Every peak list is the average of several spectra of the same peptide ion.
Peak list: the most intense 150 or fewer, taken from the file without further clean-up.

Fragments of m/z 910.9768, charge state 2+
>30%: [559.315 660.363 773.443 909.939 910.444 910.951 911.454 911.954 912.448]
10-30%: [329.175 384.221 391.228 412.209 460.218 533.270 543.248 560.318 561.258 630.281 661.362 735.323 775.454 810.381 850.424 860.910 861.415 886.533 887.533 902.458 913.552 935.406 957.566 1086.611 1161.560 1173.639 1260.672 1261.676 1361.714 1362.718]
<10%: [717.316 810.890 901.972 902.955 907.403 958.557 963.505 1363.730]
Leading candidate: ASGLMTSSEALITPAPFK, firm, 99%
Mods: none; Molecular formula: C81H133N19O26S; Cleavages seen: 11 of 17; Order taken from the database: A1-L4, P14-A15, P16-K18
Peak assignments:
- 391.228: y3+
- 559.315: y5+
- 660.363: y6+
- 773.443: y7+
- 886.533: y8+
- 957.566: y9+
- 1086.611: y10+
- 1173.639: y11+
- 1260.672: y12+
- 1361.714: y13+
- 329.175: b4+
- 460.218: b5+
- 561.258: b6+
- 735.323: b8+
- 935.406: b10+
- 1161.560: b12+
- 543.248: b6-H2O+
- 630.281: b7-H2O+
- 717.316: b8-H2O+
- 533.270: a6+
- 907.403: a10+
- 901.972: prec-H2O++
- 902.458: prec-NH3++
- 560.318: y5+ iso1
- 661.362: y6+ iso1
- 887.533: y8+ iso1
- 902.955: prec-NH3++ iso1
- 958.557: y9+ iso1
- 1261.676: y12+ iso1
- 1362.718: y13+ iso1
- 1363.730: y13+ iso2

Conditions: Species sampled: Zea mays. The method of fragmentation was CID.